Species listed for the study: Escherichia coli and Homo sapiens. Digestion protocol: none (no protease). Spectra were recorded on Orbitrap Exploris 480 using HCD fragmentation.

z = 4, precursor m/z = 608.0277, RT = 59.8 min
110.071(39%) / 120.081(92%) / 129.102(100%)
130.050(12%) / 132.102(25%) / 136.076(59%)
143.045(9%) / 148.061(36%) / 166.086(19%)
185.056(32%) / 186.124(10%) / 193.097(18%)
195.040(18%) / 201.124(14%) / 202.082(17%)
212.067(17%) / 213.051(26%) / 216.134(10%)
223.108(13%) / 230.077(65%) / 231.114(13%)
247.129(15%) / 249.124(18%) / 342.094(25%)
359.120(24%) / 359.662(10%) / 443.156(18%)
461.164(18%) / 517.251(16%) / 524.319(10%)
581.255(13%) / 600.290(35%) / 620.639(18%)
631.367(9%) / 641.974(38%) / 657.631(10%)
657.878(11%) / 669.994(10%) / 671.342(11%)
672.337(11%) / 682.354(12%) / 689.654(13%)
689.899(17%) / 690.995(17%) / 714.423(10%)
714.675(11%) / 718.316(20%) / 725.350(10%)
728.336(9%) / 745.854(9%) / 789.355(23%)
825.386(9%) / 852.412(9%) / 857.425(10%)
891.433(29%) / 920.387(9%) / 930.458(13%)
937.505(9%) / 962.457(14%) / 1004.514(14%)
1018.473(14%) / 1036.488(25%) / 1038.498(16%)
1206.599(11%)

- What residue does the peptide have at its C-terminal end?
  E = glutamate.

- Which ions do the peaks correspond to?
  120.081: immonium F; 230.077: b2; 136.076: immonium Y; 110.071: immonium H; 641.974: y17^3+; 148.061: y1; 213.051: b2-NH3; 342.094: b3-NH3; 359.120: b3; 789.355: y7; 718.316: y6; 212.067: b2-H2O; 690.995: y18^3+; 202.082: a2; 962.457: y17^2+; 930.458: y17-CH4SO^2+; 581.255: y5; 130.050: y1-H2O; 216.134: int(SK); 359.662: y6^2+; 852.412: y15^2+

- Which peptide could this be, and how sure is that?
  DNEFGYSNRVVDLMAHM[Oxidation]ASKE
Assignment confidence: very high, 99%
Alternative assignments: nothing close

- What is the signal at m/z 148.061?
  The identity of the m/z 148.061 peak is y1: the last residue (E), charge 1+.

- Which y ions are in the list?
  y1, y5, y6, y7, y15, y17 and y18.